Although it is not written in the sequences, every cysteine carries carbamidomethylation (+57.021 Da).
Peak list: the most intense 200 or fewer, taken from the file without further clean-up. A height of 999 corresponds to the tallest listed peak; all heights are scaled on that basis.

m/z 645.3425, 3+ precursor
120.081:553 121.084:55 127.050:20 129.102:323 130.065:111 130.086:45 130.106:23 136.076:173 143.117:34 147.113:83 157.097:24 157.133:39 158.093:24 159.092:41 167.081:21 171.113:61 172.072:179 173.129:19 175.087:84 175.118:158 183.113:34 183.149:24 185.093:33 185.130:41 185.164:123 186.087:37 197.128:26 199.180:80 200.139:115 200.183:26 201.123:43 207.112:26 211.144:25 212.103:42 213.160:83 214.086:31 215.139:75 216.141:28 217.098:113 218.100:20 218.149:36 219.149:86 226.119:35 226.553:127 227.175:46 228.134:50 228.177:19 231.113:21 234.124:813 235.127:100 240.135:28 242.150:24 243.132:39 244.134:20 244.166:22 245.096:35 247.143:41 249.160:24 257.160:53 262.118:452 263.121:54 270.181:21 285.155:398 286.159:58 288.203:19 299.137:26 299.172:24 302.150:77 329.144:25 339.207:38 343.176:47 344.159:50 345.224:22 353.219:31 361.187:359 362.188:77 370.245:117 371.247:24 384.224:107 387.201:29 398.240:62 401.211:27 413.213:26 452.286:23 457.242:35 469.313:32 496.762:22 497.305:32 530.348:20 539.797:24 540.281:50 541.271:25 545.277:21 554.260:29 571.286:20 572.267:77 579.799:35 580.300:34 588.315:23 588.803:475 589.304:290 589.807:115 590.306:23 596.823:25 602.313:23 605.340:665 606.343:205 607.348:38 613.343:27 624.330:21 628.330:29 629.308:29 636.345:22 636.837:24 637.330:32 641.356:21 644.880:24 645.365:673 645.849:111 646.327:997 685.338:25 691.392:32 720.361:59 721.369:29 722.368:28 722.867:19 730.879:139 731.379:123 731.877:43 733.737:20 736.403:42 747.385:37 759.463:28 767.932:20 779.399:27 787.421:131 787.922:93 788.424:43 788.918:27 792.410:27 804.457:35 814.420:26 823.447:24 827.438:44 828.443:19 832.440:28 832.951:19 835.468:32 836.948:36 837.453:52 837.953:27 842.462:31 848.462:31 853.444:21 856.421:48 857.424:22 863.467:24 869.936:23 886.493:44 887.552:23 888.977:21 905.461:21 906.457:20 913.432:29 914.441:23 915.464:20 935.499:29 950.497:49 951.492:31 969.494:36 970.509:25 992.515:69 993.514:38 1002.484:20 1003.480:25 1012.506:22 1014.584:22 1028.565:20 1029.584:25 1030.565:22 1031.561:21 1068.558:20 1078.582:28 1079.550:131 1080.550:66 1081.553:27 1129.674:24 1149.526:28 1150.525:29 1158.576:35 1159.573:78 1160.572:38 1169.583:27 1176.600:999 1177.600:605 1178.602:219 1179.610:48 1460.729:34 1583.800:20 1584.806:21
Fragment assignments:
- 120.081: imm. F
- 121.084: imm. F M+1
- 136.076: imm. Y
- 143.117: internal-IG-CO
- 157.097: internal-PS-CO
- 158.093: y1-NH3
- 167.081: internal-PS-H2O
- 171.113: internal-IG
- 172.072: internal-GN
- 175.118: y1
- 183.149: internal-IP-CO
- 185.093: internal-PS
- 185.164: internal-VI-CO
- 200.139: internal-NI-CO
- 211.144: internal-IP
- 213.160: internal-VI
- 219.149: internal-FV-CO
- 228.134: internal-NI
- 234.124: a2
- 235.127: a2 M+1
- 247.143: internal-FV
- 262.118: b2
- 263.121: b2 M+1
- 270.181: internal-VIG
- 285.155: internal-IGN
- 286.159: internal-IGN M+1
- 288.203: y2
- 329.144: internal-PSGS
- 343.176: b3-H2O
- 344.159: b3-NH3
- 345.224: y3
- 361.187: b3
- 362.188: b3 M+1
- 384.224: internal-VIGN
- 398.240: internal-IGNI
- 457.242: b4-NH3
- 496.762: y9(2+)
- 540.281: y10(2+)
- 572.267: internal-PSGSKD
- 579.799: y11-H2O(2+)
- 580.300: y11-H2O(2+) M+1
- 588.315: y5-NH3
- 588.803: y11(2+)
- 589.304: y11(2+) M+1
- 589.807: y11(2+) M+2
- 590.306: y11(2+) M+3
- 605.340: y5
- 606.343: y5 M+1
- 607.348: y5 M+2
- 636.345: y12-H2O(2+)
- 636.837: y12-NH3(2+)
- 720.361: y6
- 721.369: y6 M+1
- 730.879: y14(2+)
- 731.379: y14(2+) M+1
- 731.877: y14(2+) M+2
- 787.421: y15(2+)
- 787.922: y15(2+) M+1
- 788.424: y15(2+) M+2
- 836.948: y16(2+)
- 837.453: b8-H2O
- 848.462: y7
- 935.499: y8
- 992.515: y9
- 993.514: y9 M+1
- 1068.558: b11-H2O
- 1079.550: y10
- 1080.550: y10 M+1
- 1081.553: y10 M+2
- 1159.573: y11-NH3
- 1160.572: y11-NH3 M+1
- 1176.600: y11
- 1177.600: y11 M+1
- 1178.602: y11 M+2
- 1179.610: y11 M+3
Rank 1: NFVIGNIPSGSKDPYGLR
Assignment confidence: 0.50
Lower-ranked matches: NFVIGNLPSGSKDPYGLR (0.50)
Mass alone cannot separate the I and L versions.

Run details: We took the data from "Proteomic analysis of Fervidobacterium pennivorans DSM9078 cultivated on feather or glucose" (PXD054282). This sample is of Fervidobacterium pennivorans DSM 9078 origin. The protease here was trypsin. Run on Orbitrap Exploris 480.